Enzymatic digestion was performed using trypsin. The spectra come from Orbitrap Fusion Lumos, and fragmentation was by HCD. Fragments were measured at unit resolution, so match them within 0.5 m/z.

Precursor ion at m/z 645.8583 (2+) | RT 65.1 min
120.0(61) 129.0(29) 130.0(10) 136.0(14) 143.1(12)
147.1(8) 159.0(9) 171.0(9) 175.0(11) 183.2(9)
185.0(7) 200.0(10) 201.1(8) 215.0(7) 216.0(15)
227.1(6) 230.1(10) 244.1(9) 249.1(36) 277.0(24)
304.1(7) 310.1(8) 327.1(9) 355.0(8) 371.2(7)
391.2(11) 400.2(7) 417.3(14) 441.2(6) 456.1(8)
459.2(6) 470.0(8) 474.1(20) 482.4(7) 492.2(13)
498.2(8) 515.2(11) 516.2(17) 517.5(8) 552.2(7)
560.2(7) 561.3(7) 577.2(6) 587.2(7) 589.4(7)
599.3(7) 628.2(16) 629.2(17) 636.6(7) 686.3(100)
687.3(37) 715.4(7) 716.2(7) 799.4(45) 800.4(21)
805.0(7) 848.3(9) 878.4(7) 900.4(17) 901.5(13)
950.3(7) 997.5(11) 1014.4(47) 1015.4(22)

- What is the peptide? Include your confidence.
  * FENTIGLVIER 0.99

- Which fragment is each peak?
  y1 175.0 | a2 249.1 | b2 277.0 | y2 304.1 | b3 or y7-H2O++ 391.2 | b4-H2O 474.1 | b4 492.2 | y4-H2O 498.2 | y4 516.2 | a5 577.2 | b5-H2O 587.2 | y5 629.2 | y6 686.3 | y6 isotope 687.3 | y7 799.4 | y7 isotope 800.4 | y8 900.4 | y8 isotope 901.5 | y9-NH3 997.5 | y9 1014.4 | y9 isotope 1015.4

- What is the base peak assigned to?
  The signal at m/z 686.3 is annotated y6: the last 6 residues (GLVIER), charge 1+.

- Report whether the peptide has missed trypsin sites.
  No missed cleavages.

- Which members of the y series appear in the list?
  y1, y2, y4, y5, y6, y7, y8 and y9.